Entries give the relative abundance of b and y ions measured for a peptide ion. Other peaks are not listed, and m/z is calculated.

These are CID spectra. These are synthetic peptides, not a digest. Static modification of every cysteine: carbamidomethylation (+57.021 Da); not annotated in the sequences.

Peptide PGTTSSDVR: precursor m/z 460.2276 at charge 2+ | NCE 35
175.119: 54 [y1],
256.129: 23 [b3],
274.187: 999 [y2],
357.177: 50 [b4],
383.190: 102 [y7^2+],
411.701: 49 [y8^2+],
444.209: 212 [b5],
476.246: 18 [y4],
563.278: 119 [y5],
646.268: 586 [b7],
664.326: 80 [y6],
765.374: 75 [y7],
822.395: 75 [y8]

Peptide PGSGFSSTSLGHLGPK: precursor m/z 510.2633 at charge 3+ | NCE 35
147.113: 2 [y1],
155.081: 31 [b2],
242.114: 26 [b3],
244.166: 29 [y2],
276.169: 38 [y5^2+],
299.135: 22 [b4],
301.187: 158 [y3],
304.679: 75 [y6^2+],
361.221: 110 [y7^2+],
404.737: 152 [y8^2+],
414.271: 111 [y4],
446.203: 100 [b5],
455.261: 121 [y9^2+],
498.777: 999 [y10^2+],
533.235: 70 [b6],
542.293: 108 [y11^2+],
551.330: 122 [y5],
558.259: 94 [b12^2+],
608.352: 874 [y6],
614.801: 97 [b13^2+],
615.828: 98 [y12^2+],
620.267: 41 [b7],
643.312: 39 [b14^2+],
644.338: 156 [y13^2+],
687.854: 492 [y14^2+],
691.839: 15 [b15^2+],
716.365: 698 [y15^2+],
721.315: 277 [b8],
721.436: 277 [y7],
808.347: 343 [b9],
808.468: 343 [y8],
909.515: 45 [y9],
921.431: 9 [b10],
978.453: 10 [b11],
996.547: 17 [y10],
1083.579: 9 [y11],
1115.512: 3 [b12],
1287.669: 1 [y13]

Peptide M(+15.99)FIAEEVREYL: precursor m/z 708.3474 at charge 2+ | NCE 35
295.111: 130 [b2],
295.165: 130 [y2],
408.195: 275 [b3],
424.208: 9 [y3],
469.235: 14 [y7^2+],
479.232: 56 [b4],
496.747: 35 [b8^2+],
561.268: 386 [b9^2+],
561.295: 386 [y9^2+],
580.309: 233 [y4],
608.275: 96 [b5],
634.830: 33 [y10^2+],
642.800: 999 [b10^2+],
679.377: 133 [y5],
737.317: 53 [b6],
808.420: 129 [y6],
836.386: 172 [b7],
937.463: 151 [y7],
992.487: 112 [b8],
1008.500: 346 [y8],
1121.530: 380 [b9],
1121.584: 380 [y9],
1284.593: 16 [b10]

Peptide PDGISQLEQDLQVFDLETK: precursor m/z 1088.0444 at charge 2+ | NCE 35
377.203: 98 [y3],
383.193: 194 [b4],
470.225: 117 [b5],
490.287: 644 [y4],
598.283: 250 [b6],
604.314: 66 [y10^2+],
605.314: 478 [y5],
668.343: 19 [y11^2+],
711.367: 352 [b7],
752.383: 999 [y6],
789.406: 20 [y13^2+],
840.410: 481 [b8],
851.451: 787 [y7],
853.436: 157 [y14^2+],
896.952: 46 [y15^2+],
953.494: 52 [y16^2+],
968.468: 328 [b9],
979.509: 422 [y8],
982.005: 146 [y17^2+],
1039.518: 110 [y18^2+],
1083.495: 7 [b10],
1092.594: 198 [y9],
1196.579: 303 [b11],
1207.620: 539 [y10],
1324.638: 487 [b12],
1335.679: 580 [y11],
1423.706: 525 [b13],
1464.722: 753 [y12],
1570.775: 183 [b14],
1577.806: 474 [y13],
1685.802: 435 [b15],
1705.864: 86 [y14],
1792.896: 306 [y15],
1798.886: 90 [b16],
1905.980: 14 [y16],
1927.928: 126 [b17],
1963.002: 18 [y17]

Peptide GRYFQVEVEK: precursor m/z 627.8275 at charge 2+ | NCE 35
214.130: 39 [b2],
276.155: 189 [y2],
326.664: 18 [b5^2+],
375.224: 336 [y3],
376.198: 40 [b6^2+],
377.193: 9 [b3],
440.719: 88 [b7^2+],
490.253: 35 [b8^2+],
504.266: 154 [y4],
521.266: 32 [y8^2+],
524.262: 69 [b4],
554.775: 88 [b9^2+],
599.317: 31 [y9^2+],
603.335: 104 [y5],
652.320: 175 [b5],
731.393: 56 [y6],
751.389: 284 [b6],
878.462: 67 [y7],
880.431: 999 [b7],
979.500: 698 [b8],
1041.525: 105 [y8],
1108.542: 742 [b9]

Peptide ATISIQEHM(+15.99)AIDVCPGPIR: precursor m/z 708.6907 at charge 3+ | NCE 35
221.642: 3 [y4^2+],
270.169: 33 [y5^2+],
286.176: 13 [b3],
288.203: 12 [y2],
350.184: 83 [y6^2+],
373.208: 47 [b4],
385.256: 54 [y3],
399.718: 43 [y7^2+],
442.277: 50 [y4],
457.232: 46 [y8^2+],
486.292: 25 [b5],
513.774: 53 [y9^2+],
514.247: 31 [b9^2+],
539.330: 787 [y5],
549.292: 172 [y10^2+],
549.766: 172 [b10^2+],
606.308: 225 [b11^2+],
614.351: 43 [b6],
622.810: 90 [y11^2+],
663.822: 348 [b12^2+],
691.339: 321 [y12^2+],
699.361: 999 [y6],
713.356: 11 [b13^2+],
743.393: 36 [b7],
755.861: 45 [y13^2+],
793.371: 521 [b14^2+],
798.429: 143 [y7],
819.890: 38 [y14^2+],
870.408: 143 [b16^2+],
876.432: 47 [y15^2+],
913.456: 457 [y8],
919.948: 194 [y16^2+],
975.477: 75 [b18^2+],
976.490: 143 [y17^2+],
1026.540: 65 [y9],
1027.488: 56 [b9],
1097.577: 16 [y10],
1098.525: 78 [b10],
1211.609: 62 [b11],
1244.613: 4 [y11],
1326.636: 23 [b12],
1425.704: 46 [b13],
1585.735: 14 [b14]